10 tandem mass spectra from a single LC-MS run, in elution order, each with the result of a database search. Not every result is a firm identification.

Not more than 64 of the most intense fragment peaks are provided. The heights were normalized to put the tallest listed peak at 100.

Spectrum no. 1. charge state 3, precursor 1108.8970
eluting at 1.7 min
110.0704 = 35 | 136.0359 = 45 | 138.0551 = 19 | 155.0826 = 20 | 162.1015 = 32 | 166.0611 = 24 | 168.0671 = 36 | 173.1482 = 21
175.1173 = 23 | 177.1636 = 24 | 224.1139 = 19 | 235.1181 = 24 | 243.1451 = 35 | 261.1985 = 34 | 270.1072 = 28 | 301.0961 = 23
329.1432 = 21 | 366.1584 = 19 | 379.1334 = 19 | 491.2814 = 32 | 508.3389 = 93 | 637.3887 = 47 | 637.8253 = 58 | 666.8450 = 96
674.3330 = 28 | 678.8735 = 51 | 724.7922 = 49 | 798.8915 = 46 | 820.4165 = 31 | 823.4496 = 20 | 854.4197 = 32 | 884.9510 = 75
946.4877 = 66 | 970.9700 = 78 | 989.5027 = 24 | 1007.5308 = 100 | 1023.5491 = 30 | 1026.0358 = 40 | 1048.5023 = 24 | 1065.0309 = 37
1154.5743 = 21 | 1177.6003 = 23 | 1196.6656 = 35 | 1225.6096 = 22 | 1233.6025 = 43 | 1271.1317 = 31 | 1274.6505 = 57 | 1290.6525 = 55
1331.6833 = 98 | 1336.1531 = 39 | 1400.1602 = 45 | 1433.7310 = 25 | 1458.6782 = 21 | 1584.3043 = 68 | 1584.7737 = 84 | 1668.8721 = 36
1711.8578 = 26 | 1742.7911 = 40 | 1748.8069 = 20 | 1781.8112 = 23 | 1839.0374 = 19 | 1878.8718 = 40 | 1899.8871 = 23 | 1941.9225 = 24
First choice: [+304.2071]-GESGNK[+304.2071]GEP[+15.9949]GSAGP[+15.9949]QGPP[+15.9949]GPSGEEGK[+304.2071]
Match confidence: 30%
Not ruled out: none close
Measured neutral mass: 3323.669 Da
Annotated peaks: 329.1432: internal P[+15.9949]GSA; 491.2814: b2; 508.3389: y2; 637.3887: y3; 637.8253: y10 2+; 823.4496: y5; 970.9700: y18-NH3 2+; 989.5027: y7-H2O; 1007.5308: y7; 1026.0358: b16 2+; 1177.6003: y9; 1271.1317: b22-H2O 2+; 1274.6505: y10; 1331.6833: y11; 1336.1531: b23-NH3 2+; 1400.1602: b24-H2O 2+

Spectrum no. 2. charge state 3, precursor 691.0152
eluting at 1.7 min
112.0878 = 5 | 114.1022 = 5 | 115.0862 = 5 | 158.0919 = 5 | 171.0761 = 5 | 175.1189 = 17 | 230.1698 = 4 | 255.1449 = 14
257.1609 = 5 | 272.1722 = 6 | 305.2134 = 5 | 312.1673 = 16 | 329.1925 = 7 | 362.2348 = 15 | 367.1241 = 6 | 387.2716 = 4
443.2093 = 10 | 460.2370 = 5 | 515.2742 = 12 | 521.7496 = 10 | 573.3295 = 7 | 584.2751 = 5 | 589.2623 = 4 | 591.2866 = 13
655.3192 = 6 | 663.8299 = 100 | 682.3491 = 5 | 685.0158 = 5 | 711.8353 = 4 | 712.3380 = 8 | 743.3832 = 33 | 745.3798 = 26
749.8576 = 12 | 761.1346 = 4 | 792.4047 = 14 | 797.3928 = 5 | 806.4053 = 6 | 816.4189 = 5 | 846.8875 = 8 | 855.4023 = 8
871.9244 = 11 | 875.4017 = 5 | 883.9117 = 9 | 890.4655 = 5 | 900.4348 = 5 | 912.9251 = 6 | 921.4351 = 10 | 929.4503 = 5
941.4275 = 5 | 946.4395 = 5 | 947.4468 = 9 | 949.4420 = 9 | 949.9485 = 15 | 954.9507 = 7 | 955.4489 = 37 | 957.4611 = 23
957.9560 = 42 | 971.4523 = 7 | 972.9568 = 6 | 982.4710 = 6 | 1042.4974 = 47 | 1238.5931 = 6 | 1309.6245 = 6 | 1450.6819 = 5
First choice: [+304.2071]-GPNGDAGRP[+15.9949]GEP[+15.9949]GLMGPR
Match confidence: 75%
Not ruled out: none close
Measured neutral mass: 2070.024 Da
Annotated peaks: 112.0878: Imm-R-NH3; 158.0919: y1-NH3; 171.0761: internal P[+15.9949]G; 175.1189: y1; 255.1449: y2-NH3; 272.1722: y2; 305.2134: whole tag; 312.1673: y3-NH3; 329.1925: y3; 362.2348: b1; 443.2093: y4-NH3; 460.2370: y4; 515.2742: b8 2+; 521.7496: y10 2+; 573.3295: b3; 591.2866: y11-NH3 2+; 655.3192: y13-NH3 2+; 663.8299: y13 2+; 685.0158: precursor-H2O 3+; 712.3380: b12-H2O 2+; 743.3832: y7; 745.3798: b5; 749.8576: b13 2+; 797.3928: b14-H2O 2+; 806.4053: b14 2+; 816.4189: b6; 846.8875: y17-NH3 2+; 855.4023: y17 2+; 871.9244: b15 2+; 900.4348: b16 2+; 929.4503: y9; 1042.4974: y10; 1238.5931: y12-NH3; 1309.6245: y13-NH3

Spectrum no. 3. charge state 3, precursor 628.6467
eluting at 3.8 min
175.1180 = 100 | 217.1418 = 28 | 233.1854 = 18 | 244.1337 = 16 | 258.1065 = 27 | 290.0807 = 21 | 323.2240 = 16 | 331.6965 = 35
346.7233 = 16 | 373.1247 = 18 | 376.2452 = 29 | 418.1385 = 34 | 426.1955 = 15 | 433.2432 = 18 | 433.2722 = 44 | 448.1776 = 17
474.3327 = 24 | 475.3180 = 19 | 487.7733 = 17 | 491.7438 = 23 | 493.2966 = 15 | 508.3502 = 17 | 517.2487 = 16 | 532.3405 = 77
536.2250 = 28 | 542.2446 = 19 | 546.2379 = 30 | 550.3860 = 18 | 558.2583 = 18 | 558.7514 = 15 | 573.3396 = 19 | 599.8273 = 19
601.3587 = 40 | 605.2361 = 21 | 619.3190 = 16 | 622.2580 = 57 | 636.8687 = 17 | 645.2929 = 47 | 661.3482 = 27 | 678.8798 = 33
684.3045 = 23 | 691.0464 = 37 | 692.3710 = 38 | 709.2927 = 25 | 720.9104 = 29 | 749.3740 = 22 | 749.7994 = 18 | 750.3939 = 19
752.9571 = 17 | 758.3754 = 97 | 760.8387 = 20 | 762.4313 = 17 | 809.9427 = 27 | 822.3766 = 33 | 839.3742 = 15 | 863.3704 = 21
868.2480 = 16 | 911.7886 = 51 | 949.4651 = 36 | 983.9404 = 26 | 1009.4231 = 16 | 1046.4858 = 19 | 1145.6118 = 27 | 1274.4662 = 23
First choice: [+304.2071]-QVC[+57.0215]EQLISGQM[+15.9949]N[+0.9840]R
Match confidence: 95%
Not ruled out: none close
Monoisotopic mass: 1882.9202 Da; Mass error: -1.0 ppm; Measured neutral mass: 1882.918 Da
Annotated peaks: 175.1180: y1; 418.1385: internal C[+57.0215]EQ; 433.2722: b1; 532.3405: b2; 558.2583: y5-CH4SO; 605.2361: y5-NH3; 622.2580: y5; 645.2929: y6-CH4SO; 692.3710: b3; 709.2927: y6; 758.3754: y7-CH4SO; 822.3766: y7; 949.4651: b5; 1046.4858: y9-NH3

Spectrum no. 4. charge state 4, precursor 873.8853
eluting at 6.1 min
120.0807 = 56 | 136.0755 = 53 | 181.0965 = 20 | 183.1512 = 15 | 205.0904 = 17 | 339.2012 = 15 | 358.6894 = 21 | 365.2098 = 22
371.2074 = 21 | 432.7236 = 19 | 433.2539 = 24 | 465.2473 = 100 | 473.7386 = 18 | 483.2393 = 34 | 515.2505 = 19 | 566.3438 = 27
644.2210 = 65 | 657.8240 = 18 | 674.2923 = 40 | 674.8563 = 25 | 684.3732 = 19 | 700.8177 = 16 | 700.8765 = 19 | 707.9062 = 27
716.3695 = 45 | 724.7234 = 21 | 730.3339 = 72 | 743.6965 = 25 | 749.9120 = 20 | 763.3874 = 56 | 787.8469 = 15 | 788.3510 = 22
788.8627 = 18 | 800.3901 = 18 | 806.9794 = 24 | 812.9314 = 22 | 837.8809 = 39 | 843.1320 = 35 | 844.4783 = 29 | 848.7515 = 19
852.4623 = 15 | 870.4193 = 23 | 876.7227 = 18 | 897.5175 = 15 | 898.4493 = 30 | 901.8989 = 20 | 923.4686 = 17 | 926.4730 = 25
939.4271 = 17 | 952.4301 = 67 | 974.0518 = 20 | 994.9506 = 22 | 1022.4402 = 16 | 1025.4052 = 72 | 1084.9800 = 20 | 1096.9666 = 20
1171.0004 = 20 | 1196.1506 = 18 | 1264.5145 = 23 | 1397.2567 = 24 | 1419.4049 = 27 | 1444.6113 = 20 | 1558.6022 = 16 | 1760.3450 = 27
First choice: [+304.2071]-C[+57.0215]PPGFTGDYC[+57.0215]ETEVDLC[+57.0215]YSRPC[+57.0215]GPHGR at M+1
Match confidence: 90%
Not ruled out: none close
Monoisotopic mass: 3490.5124 Da; Measured neutral mass: 3491.512 Da (M+1 peak)
Annotated peaks: 120.0807: Imm-F; 136.0755: Imm-Y; 465.2473: b1; 716.3695: b4; 730.3339: y12 2+; 787.8469: y13 2+; 788.3510: y13 2+ iso1; 901.8989: y15 2+; 952.4301: y16 2+; 1096.9666: y18 2+; 1264.5145: y21 2+

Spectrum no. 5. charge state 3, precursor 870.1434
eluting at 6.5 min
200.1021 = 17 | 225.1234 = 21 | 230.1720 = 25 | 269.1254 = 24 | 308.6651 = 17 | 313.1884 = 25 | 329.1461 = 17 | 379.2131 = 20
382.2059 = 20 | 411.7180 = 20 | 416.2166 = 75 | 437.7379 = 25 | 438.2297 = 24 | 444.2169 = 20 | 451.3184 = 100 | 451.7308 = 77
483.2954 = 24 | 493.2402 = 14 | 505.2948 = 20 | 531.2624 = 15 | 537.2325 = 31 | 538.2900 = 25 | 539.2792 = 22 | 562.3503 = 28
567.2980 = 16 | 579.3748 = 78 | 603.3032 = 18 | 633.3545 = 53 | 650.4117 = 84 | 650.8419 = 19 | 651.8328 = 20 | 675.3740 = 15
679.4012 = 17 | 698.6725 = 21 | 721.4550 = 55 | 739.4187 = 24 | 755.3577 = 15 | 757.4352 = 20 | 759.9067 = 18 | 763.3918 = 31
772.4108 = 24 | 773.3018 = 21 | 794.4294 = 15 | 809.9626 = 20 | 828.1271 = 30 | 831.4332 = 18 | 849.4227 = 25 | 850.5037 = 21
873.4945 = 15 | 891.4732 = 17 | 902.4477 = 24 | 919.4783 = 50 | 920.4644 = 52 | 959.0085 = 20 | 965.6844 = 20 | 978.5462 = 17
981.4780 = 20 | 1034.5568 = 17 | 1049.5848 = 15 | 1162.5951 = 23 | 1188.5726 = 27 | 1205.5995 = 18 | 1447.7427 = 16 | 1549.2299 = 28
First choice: [+304.2071]-AEQESARQ[+0.9840]LQLAQEAAQK[+304.2071]
Match confidence: 90%
Not ruled out: none close
Monoisotopic mass: 2607.4113 Da; Mass error: -1.1 ppm; Measured neutral mass: 2607.408 Da
Annotated peaks: 329.1461: internal AQE; 444.2169: internal ESAR; 451.3184: y1; 505.2948: b2; 562.3503: y2-NH3; 579.3748: y2; 603.3032: b8 2+; 633.3545: b3; 650.4117: y3; 650.8419: b9-H2O 2+; 721.4550: y4; 849.4227: b5; 902.4477: b6-H2O; 920.4644: b6; 978.5462: y6; 1049.5848: y7; 1188.5726: b8-NH3; 1205.5995: b8

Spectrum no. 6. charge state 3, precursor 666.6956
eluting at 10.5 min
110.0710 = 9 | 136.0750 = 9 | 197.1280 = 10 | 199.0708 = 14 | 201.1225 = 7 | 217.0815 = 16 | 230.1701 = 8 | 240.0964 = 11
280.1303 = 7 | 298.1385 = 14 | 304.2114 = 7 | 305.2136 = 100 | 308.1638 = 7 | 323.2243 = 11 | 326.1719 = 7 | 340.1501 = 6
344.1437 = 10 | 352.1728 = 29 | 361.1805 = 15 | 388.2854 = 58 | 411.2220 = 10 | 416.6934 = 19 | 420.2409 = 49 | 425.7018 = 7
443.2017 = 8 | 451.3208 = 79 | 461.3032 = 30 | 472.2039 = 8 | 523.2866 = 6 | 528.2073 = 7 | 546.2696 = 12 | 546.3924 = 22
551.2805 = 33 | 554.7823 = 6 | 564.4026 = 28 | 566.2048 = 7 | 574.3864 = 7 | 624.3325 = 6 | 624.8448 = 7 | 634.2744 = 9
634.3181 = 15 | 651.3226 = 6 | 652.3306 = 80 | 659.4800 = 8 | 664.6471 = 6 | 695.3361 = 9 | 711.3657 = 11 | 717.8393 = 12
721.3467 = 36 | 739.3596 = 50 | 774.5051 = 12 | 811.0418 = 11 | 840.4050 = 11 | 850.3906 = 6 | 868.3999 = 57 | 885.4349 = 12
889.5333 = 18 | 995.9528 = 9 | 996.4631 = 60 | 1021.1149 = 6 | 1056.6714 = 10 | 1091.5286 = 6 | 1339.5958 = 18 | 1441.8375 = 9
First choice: no reliable match
Measured neutral mass: 1997.065 Da

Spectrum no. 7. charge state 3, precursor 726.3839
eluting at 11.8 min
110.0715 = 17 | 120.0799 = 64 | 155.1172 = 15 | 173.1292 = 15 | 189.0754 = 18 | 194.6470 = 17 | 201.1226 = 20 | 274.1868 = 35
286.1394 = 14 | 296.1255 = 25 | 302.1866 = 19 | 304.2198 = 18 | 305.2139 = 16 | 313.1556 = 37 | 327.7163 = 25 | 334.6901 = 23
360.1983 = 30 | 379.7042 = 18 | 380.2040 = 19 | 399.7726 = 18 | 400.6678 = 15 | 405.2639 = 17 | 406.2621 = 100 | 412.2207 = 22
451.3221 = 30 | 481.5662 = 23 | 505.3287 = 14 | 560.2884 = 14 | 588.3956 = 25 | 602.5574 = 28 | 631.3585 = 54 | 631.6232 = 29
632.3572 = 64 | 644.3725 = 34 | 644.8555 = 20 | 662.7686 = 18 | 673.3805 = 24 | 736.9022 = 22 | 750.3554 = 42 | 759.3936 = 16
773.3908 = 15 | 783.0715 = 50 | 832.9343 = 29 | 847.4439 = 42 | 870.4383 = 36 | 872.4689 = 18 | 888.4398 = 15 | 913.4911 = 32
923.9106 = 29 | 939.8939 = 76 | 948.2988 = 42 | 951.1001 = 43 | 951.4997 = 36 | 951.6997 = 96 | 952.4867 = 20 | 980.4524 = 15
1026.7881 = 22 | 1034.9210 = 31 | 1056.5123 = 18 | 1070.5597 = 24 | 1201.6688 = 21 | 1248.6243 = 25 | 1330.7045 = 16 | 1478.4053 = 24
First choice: [+304.2071]-TPESQLFS[-18.0106]IEDIQEVR
Match confidence: 70%
Not ruled out: [+304.2071]-TPESQLFSIE[-18.0106]DIQEVR - 15%
Measured neutral mass: 2176.130 Da
Annotated peaks (best match): 120.0799: Imm-F; 274.1868: y2; 305.2139: whole tag; 380.2040: y6 2+; 406.2621: b1; 632.3572: b3; 644.3725: y5; 759.3936: y6; 773.3908: y13 2+; 847.4439: b5; 870.4383: y7-H2O; 888.4398: y7; 1070.5597: y9; 1330.7045: y11

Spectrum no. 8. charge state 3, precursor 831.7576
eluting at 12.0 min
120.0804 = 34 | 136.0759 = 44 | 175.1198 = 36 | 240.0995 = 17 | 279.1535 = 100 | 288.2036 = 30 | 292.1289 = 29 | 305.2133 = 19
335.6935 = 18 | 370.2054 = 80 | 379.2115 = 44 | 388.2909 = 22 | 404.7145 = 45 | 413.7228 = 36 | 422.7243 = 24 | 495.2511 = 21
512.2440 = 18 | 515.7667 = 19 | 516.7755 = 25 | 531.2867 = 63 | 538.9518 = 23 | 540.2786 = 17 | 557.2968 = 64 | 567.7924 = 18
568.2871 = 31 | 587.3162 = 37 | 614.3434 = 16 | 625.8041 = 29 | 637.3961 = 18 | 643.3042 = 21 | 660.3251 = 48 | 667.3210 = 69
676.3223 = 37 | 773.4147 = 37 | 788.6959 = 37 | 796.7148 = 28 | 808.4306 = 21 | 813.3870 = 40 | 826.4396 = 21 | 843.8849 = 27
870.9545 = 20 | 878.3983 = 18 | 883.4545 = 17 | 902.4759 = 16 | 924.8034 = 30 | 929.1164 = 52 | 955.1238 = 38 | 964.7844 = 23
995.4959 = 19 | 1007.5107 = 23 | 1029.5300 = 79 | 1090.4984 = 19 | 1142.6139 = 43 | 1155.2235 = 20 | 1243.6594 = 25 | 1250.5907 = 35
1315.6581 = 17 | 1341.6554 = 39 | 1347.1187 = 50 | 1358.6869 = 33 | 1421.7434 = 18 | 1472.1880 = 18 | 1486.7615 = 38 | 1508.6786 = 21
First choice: [+304.2071]-HDLSSYQDTIQQLENELR
Match confidence: 99%
Not ruled out: none close
Monoisotopic mass: 2492.2468 Da; Mass error: +1.7 ppm; Measured neutral mass: 2492.251 Da
Annotated peaks: 136.0759: Imm-Y; 175.1198: y1; 279.1535: b2 2+; 288.2036: y2; 292.1289: internal YQ; 305.2133: whole tag; 335.6935: b3 2+; 370.2054: b4-H2O 2+; 379.2115: b4 2+; 413.7228: b5-H2O 2+; 422.7243: b5 2+; 495.2511: b6-H2O 2+; 531.2867: y4; 557.2968: b2; 568.2871: b7 2+; 625.8041: b8 2+; 643.3042: y5-NH3; 660.3251: y5; 667.3210: b9-H2O 2+; 676.3223: b9 2+; 773.4147: y6; 826.4396: b5-H2O; 883.4545: y7-H2O; 1007.5107: b6; 1029.5300: y8; 1142.6139: y9; 1243.6594: y10; 1250.5907: b8; 1341.6554: y11-NH3; 1358.6869: y11; 1486.7615: y12

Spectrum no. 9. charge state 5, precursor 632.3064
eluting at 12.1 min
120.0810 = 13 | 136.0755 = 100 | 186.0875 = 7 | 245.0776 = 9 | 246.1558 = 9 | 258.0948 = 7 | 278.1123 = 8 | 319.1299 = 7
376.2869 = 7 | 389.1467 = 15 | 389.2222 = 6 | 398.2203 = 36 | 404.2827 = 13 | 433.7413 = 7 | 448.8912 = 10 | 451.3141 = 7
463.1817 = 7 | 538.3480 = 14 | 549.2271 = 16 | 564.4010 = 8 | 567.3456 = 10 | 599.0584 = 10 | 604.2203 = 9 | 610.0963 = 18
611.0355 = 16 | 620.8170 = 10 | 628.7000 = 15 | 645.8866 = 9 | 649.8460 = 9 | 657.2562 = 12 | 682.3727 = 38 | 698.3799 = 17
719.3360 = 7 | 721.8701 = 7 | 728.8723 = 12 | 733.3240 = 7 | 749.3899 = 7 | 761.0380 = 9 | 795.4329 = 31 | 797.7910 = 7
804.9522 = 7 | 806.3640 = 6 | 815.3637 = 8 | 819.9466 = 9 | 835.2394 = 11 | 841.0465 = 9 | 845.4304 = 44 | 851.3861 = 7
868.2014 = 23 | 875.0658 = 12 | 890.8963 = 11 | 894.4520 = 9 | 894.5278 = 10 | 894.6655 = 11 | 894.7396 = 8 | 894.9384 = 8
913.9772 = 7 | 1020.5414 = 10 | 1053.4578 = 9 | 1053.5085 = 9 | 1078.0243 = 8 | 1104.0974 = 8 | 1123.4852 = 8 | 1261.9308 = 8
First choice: [+304.2071]-VYDYYETDEFAIAEYNAPC[+57.0215]SK[+304.2071] at M+1
Match confidence: 99%
Not ruled out: none close
Monoisotopic mass: 3155.4931 Da; Measured neutral mass: 3156.496 Da (M+1 peak)
Annotated peaks: 120.0810: Imm-F; 136.0755: Imm-Y; 186.0875: internal NA; 245.0776: internal DE; 278.1123: internal YN; 376.2869: a1; 389.2222: y4-H2O 2+; 398.2203: y4 2+; 404.2827: b1; 433.7413: y5 2+; 451.3141: y1; 463.1817: internal DEFA; 538.3480: y2; 567.3456: b2; 628.7000: precursor-NH3 5+; 682.3727: b3; 698.3799: y3; 728.8723: y10 2+; 795.4329: y4; 845.4304: b4

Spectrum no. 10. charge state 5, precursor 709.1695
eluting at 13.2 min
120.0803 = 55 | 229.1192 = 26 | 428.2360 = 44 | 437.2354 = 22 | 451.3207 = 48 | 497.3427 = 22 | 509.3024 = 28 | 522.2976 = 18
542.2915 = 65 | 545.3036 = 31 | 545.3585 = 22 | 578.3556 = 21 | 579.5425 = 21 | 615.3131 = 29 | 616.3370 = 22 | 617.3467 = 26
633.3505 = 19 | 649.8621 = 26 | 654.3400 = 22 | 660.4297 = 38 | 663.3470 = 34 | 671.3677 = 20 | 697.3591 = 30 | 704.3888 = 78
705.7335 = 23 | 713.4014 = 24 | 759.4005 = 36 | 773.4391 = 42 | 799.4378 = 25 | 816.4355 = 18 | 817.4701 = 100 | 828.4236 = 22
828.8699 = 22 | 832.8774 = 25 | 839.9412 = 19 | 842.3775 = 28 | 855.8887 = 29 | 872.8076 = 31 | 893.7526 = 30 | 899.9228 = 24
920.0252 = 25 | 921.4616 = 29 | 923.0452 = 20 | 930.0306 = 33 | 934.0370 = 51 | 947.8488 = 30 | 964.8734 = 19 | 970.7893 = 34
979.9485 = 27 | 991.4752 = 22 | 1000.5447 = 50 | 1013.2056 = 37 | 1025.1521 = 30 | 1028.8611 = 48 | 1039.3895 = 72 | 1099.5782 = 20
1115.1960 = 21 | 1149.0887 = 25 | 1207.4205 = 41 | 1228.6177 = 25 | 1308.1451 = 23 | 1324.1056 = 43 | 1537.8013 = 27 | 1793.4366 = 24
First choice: [+304.2071]-QAEAILSNQEYTLAHLEPPDSLEAAEAGIR at M+1
Match confidence: 90%
Not ruled out: none close
Monoisotopic mass: 3539.8068 Da; Measured neutral mass: 3540.811 Da (M+1 peak)
Annotated peaks: 437.2354: internal LEPP; 545.3036: y5; 616.3370: y6; 633.3505: b3; 654.3400: y13-H2O 2+; 663.3470: y13 2+; 704.3888: b4; 817.4701: b5; 1000.5447: b7-NH3; 1099.5782: b17-H2O 2+; 1228.6177: y12

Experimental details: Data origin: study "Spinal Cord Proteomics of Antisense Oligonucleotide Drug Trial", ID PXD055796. Source species: Homo sapiens. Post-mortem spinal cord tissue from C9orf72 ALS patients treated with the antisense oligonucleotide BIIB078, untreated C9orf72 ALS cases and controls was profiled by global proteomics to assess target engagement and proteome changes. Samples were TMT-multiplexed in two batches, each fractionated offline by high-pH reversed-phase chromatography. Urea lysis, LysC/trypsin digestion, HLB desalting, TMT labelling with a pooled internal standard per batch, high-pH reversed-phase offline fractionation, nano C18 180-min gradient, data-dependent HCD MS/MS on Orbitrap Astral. Recorded for this sample: run type: fraction series; material: spinal cord tissue; extract: high-pH reversed-phase peptide fraction; fraction: 58. The digestion used trypsin. For these measurements the instrument was Orbitrap Astral and fragmentation was done by HCD.